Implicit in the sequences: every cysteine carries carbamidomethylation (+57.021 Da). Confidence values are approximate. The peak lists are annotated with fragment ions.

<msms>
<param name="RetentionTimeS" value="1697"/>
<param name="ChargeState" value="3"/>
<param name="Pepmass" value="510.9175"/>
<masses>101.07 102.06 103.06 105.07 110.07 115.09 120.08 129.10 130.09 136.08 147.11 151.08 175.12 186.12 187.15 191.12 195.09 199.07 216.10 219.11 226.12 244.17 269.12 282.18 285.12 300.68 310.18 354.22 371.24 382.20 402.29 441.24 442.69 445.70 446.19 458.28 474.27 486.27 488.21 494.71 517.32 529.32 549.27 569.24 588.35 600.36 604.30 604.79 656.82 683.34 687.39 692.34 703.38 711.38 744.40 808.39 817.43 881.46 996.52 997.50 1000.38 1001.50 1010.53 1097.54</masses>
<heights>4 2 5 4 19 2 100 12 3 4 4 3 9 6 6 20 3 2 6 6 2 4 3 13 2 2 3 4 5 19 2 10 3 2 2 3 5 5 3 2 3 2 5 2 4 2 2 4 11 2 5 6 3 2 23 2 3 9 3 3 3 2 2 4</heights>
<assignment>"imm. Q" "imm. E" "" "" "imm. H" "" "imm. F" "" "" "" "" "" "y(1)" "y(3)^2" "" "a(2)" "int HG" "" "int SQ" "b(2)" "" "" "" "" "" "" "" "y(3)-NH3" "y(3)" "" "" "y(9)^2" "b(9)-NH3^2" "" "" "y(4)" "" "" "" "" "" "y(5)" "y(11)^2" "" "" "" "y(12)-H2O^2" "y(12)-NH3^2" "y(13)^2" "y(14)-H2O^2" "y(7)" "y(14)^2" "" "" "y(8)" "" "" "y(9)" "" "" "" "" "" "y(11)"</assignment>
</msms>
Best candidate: FASQSEHGGTASPVR
Match probability: 99%
Modifications: none
Molecular formula: C64H99N21O23
Share of listed intensity explained: 65%
Backbone bonds with an ion: 10 of 14
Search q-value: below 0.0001
Protein match: Bifunctional glycerol-3-phosphate/glycerone-phosphate O-acyltransferase (SCT1, A0A1D8PJ38)
Position in protein: 710-724
Order not shown by the fragments: S3-Q4, S5-E6, G9-T10, P13-V14
Looks chimeric with: TLRDPQNDADRVK (3+, m/z 509.94): y(1) 147.11, y(3) 402.29, b(4) 486.27, y(5) 588.35, y(6) 703.38, b(6) 711.38

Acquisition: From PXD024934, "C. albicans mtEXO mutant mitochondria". Species sampled: Candida albicans. Sample details: material: isolated mitochondria; extract: FASP trypsin digest. Cleaved with trypsin. The measurements used LTQ Orbitrap Elite as the mass spectrometer and HCD for fragmentation.